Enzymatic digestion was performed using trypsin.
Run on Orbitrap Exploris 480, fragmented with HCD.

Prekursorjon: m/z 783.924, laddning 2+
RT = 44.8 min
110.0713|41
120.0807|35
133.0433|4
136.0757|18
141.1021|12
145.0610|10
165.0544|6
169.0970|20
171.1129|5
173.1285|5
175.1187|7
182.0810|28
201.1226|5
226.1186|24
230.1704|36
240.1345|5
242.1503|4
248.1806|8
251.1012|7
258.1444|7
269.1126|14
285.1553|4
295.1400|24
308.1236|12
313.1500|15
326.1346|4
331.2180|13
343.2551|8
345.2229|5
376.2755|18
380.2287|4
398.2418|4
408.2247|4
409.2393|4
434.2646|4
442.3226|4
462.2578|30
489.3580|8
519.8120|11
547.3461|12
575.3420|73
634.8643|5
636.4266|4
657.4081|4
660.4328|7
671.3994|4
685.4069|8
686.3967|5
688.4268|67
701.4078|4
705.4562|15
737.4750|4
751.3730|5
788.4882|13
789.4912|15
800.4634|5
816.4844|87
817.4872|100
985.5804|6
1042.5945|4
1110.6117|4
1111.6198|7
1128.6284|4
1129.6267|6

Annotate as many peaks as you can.
y1 182.0810; y2 269.1126; y3 326.1346; b1 331.2180; b2 462.2578; b3 575.3420; b4 688.4268; b5 816.4844; b9 1128.6284; y2-H2O 251.1012; y3-H2O 308.1236; b9-H2O 1110.6117; a2 434.2646; a3 547.3461; a4 660.4328; a5 788.4882; internal-PA-CO 141.1021; internal-GS 145.0610; internal-PA 169.0970; internal-LG 171.1129; internal-SL-CO 173.1285; internal-SL 201.1226; internal-QP 226.1186; internal-GSL-H2O 240.1345; internal-LQ 242.1503; internal-GSL 258.1444; internal-PAGS 313.1500; imm(Y) 136.0757; intact tag 230.1704

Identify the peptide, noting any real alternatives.
(+229.16)-TMLLQPAGSLGSY
Certainty: 99%

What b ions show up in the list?
b1, b2, b3, b4, b5 and b9.